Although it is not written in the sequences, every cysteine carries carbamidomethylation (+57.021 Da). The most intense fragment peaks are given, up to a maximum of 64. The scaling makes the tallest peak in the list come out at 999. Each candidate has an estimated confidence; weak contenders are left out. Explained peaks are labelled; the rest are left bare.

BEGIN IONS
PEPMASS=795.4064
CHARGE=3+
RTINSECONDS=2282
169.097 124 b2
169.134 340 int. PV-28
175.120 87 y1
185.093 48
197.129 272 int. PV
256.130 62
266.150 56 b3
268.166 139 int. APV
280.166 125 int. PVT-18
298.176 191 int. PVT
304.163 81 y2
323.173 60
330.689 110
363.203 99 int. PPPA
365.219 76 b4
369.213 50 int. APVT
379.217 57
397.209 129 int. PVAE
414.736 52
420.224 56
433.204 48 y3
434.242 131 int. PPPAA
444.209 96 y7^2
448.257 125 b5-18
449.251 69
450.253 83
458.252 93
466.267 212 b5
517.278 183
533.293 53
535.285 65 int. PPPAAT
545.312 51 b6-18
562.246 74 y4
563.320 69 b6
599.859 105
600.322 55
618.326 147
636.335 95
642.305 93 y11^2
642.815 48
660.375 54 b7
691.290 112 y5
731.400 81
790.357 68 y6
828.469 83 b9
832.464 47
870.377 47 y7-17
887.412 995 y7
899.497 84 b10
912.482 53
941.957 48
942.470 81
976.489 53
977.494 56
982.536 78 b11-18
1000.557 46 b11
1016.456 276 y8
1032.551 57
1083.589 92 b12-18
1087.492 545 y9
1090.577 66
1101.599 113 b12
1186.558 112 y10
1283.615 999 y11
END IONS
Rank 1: PAPVTPPPAATTPVAEPVEEEER
Probability correct: 99%
Not ruled out: none found
Theoretical neutral mass: 2383.1907 Da | Error: +2.8 ppm | Matched intensity: 77% | Cleavages seen: 20 of 22 | Protein: MICOS complex subunit (FUG_LOCUS477319, A0A2H3FHW5) | Residues: 54-76 | Protein's organism: Gibberella zeae

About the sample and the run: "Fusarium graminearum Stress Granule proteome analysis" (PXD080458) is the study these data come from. The specimen is from Fusarium graminearum. The sample: extract: stress granule-enriched fraction. The protease here was trypsin. Instrument: Q Exactive.